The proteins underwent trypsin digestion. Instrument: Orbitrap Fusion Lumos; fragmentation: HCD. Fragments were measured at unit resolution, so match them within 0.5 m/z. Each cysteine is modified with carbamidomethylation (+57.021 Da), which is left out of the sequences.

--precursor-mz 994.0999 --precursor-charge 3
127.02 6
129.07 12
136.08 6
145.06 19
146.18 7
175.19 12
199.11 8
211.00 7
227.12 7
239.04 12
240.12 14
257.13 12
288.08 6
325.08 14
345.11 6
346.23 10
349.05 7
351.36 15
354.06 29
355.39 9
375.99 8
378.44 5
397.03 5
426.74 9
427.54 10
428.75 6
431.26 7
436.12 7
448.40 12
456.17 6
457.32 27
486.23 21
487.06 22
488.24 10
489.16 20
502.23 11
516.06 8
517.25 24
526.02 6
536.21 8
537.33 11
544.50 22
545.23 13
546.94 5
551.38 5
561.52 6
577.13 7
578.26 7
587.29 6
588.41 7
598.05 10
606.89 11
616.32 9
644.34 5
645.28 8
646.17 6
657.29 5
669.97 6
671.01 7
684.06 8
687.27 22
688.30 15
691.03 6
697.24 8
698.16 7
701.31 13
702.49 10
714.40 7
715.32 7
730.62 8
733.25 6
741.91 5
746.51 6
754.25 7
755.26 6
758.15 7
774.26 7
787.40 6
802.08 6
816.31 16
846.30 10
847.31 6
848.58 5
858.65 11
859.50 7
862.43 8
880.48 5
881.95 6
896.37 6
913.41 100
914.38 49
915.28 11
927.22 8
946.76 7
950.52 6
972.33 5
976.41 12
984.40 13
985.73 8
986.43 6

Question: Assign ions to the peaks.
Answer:
m/z 175.19: y1 +R
m/z 431.26: y3 +QQ
m/z 502.23: y4 +A
m/z 687.27: y6 +GQ
m/z 816.31: y7 +E
m/z 913.41: y8 +P
m/z 457.32: y8 2+
m/z 984.40: y9 +A
m/z 536.21: y10 2+ +S
m/z 858.65: y16 2+
m/z 257.13: b2 +QQ
m/z 754.25: b13 2+
m/z 896.37: y8-NH3
m/z 239.04: b2-H2O
m/z 354.06: b3-NH3
m/z 846.30: b7-NH3
m/z 136.08: Imm-Y
m/z 914.38: y8 13C

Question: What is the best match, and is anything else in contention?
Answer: QQNYQNSESGEKNEGSESAPEGQAQQR
How sure: confident

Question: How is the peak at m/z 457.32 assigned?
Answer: m/z 457.32 is y8 2+: the last 8 residues (PEGQAQQR), charge 2+.

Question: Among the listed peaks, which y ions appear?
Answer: y1, y3, y4, y6, y7, y8, y9, y10 and y16.